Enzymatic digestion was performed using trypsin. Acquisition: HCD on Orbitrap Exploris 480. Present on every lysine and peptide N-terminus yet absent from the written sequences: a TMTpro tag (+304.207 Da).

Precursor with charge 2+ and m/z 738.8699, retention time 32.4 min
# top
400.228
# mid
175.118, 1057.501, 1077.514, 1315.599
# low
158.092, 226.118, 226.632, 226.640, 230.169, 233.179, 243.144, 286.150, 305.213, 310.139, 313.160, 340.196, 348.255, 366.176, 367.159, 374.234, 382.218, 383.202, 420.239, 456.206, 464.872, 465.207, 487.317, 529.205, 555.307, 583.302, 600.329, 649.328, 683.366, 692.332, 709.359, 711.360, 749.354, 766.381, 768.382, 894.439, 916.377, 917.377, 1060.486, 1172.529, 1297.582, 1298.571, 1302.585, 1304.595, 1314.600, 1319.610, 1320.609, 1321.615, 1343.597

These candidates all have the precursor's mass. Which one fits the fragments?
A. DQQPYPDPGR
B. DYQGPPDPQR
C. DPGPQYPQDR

The peptide is DYQGPPDPQR (B). Matches among the b and y ions: 3 for A, 11 for B and 3 for C.

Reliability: secure
Peaks accounted for: 158.09 [y1-NH3+] | 175.12 [y1+] | 226.12 [internal PQ] | 286.15 [y2-NH3+] | 305.21 [whole tag] | 310.14 [internal PPD] | 367.16 [internal GPPD] | 382.22 [y3-H2O+] | 383.20 [y3-NH3+] | 400.23 [y3+] | 420.24 [b1+] | 555.31 [a2+] | 583.30 [b2+] | 683.37 [a3+] | 692.33 [y6-NH3+] | 709.36 [y6+] | 711.36 [b3+] | 749.35 [y7-NH3+] | 766.38 [y7+] | 768.38 [b4+] | 894.44 [y8+] | 1057.50 [y9+] | 1060.49 [b7-NH3+] | 1077.51 [b7+]